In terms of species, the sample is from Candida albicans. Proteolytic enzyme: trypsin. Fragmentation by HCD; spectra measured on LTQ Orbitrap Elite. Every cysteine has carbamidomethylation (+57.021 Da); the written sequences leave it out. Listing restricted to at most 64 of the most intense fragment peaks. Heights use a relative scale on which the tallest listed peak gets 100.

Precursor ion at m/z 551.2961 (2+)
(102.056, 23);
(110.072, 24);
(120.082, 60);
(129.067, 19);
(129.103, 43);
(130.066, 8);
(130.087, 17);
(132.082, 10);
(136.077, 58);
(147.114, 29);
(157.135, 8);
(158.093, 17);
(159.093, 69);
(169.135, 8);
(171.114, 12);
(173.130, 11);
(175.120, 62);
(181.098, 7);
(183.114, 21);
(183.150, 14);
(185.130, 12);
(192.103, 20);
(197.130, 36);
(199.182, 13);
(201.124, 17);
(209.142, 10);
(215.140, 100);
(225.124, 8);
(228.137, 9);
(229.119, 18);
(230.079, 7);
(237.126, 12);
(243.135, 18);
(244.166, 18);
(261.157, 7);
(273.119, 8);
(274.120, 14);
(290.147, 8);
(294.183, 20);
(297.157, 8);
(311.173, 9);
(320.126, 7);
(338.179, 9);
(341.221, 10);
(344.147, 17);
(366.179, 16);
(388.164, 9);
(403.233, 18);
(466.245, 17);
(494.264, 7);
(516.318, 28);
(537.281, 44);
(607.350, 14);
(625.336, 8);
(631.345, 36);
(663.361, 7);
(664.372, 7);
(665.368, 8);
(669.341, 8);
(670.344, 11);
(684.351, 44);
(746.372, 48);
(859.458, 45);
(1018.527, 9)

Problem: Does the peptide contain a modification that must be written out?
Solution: Nope.

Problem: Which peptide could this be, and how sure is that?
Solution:
- EILDDILDR [confident, 99%]

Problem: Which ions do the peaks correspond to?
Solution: y1 (175.12), y2 (290.15), y3 (403.23), y4 (516.32), y5 (631.35), y6 (746.37), y7 (859.46), b2 (243.14), y1-NH3 (158.09), y2-NH3 (273.12), b2-H2O (225.12), a1 (102.06), a2 (215.14), int(LDD) (344.15)

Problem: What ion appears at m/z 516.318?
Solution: At m/z 516.318: y4, corresponding to the last 4 residues (ILDR), charge 1+.

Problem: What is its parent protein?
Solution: Tubulin alpha chain (TUB1, P87066), residues 114 to 122.

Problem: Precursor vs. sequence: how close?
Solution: Since the calculated m/z is 551.2930, the error works out to +5.7 ppm.

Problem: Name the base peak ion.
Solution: The m/z 215.140 peak is a2, meaning the first 2 residues (EI), charge 1+, minus CO.